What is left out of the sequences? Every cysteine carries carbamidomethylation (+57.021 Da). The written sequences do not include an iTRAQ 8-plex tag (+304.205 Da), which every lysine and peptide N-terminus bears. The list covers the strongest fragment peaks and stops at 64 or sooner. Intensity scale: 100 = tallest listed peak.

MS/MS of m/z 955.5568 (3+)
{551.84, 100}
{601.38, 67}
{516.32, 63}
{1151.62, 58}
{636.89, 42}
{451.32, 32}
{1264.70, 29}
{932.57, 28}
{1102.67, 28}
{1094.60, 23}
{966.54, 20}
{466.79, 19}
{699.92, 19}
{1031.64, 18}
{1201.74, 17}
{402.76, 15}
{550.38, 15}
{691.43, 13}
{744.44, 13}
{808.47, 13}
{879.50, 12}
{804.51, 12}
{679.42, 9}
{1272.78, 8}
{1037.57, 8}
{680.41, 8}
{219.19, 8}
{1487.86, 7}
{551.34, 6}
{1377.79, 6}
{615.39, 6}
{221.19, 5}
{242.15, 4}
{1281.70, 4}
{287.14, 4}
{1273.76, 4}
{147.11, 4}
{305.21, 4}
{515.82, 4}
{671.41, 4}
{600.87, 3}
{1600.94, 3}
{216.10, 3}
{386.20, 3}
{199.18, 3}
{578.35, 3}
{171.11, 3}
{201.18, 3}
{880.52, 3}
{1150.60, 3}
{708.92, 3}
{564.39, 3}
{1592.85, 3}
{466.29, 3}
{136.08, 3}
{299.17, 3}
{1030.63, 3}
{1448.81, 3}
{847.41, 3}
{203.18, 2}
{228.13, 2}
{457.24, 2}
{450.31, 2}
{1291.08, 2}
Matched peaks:
mz,ion
451.32,y1
550.38,y2
679.42,y3
808.47,y4
879.50,y5
966.54,y6
1037.57,y7
1094.60,y8
1151.62,y9
1264.70,y10
1377.79,y11
1448.81,y12
1592.85,y14
578.35,b3
691.43,b4
804.51,b5
932.57,b6
1031.64,b7
1102.67,b8
1201.74,b9
1272.78,b10
1487.86,b13
1600.94,b14
171.11,internal VA
216.10,internal ASG
228.13,internal QV
242.15,internal LQ
287.14,internal ASGA
299.17,internal QVA
305.21,whole tag
What it could be: {"TATLLQVAVASGAIIGGASAEEVK": "very high"}
Calculated monoisotopic mass: 2863.6480 Da | Precursor error: +0.2 ppm | Backbone bonds with an ion: 20 of 23 | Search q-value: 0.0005 | From protein: Uncharacterized protein (PTTT1_LOCUS47475, A0A8J9SHV6) | Protein's organism: Phaeodactylum tricornutum | Measured neutral mass: 2863.649 Da | Residues the ladder does not order: T1-T3, S11-G12

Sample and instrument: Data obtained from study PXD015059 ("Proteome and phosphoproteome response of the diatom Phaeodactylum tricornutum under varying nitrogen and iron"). The sample under study is from Phaeodactylum tricornutum. Enzymatic digestion was performed using trypsin. Acquisition instrument: LTQ Orbitrap Velos.